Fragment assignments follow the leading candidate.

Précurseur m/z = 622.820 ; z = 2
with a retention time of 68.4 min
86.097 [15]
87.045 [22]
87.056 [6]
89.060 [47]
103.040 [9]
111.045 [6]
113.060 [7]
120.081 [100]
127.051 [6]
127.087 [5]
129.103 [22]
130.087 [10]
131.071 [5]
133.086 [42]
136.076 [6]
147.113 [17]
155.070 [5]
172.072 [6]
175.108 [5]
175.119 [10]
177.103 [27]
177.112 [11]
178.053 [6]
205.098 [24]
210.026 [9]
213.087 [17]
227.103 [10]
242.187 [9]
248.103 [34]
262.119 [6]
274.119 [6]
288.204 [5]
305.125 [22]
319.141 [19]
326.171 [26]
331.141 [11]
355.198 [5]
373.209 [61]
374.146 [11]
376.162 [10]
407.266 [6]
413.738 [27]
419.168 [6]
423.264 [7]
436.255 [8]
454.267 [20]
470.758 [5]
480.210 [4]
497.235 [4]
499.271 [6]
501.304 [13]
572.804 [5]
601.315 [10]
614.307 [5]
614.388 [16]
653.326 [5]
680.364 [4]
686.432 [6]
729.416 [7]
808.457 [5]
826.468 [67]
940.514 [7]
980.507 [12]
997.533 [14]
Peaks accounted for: Imm-L/I = 86.10, Imm-N = 87.06, Imm-F = 120.08, y1-H2O+ = 129.10, y1-NH3+ = 130.09, y1+ = 147.11, int(GN) = 172.07, int(FG-CO) = 177.10, int(FG) = 205.10, int(PD) = 213.09, int(PE) = 227.10, int(LK) = 242.19, b2+ = 248.10, b3+ = 305.13, int(FGN) = 319.14, int(PDL) = 326.17, y3-H2O+ = 355.20, y3+ = 373.21, y7++ = 413.74, b4+ = 419.17, int(PDLK) = 454.27, y8++ = 470.76, y9++ = 499.27, y4+ = 501.30, y10++ = 572.80, prec-NH3++ = 614.31, y5+ = 614.39, int(PDLKPE) = 680.36, y6+ = 729.42, y7-H2O+ = 808.46, y7+ = 826.47, y8+ = 940.51, y9-NH3+ = 980.51, y9+ = 997.53
First choice: [Carbamyl]-GFGNPDLKPEK
Chance of being right: 85%
Formula: C55H85N15O18
Calculated mass: 1243.6197 Da
Share of listed intensity explained: 68%
Protein match: Putative Vitamin B12 transporter BtuB (NITINOP_2550, A0A0S4L0I7)
Species: Candidatus Nitrospira
Residues the ladder does not order: P9-E10

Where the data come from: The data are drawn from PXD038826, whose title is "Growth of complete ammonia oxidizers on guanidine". The sample was prepared from Candidatus Nitrospira inopinata. The digesting enzyme was trypsin. Measured on Q Exactive HF (HCD).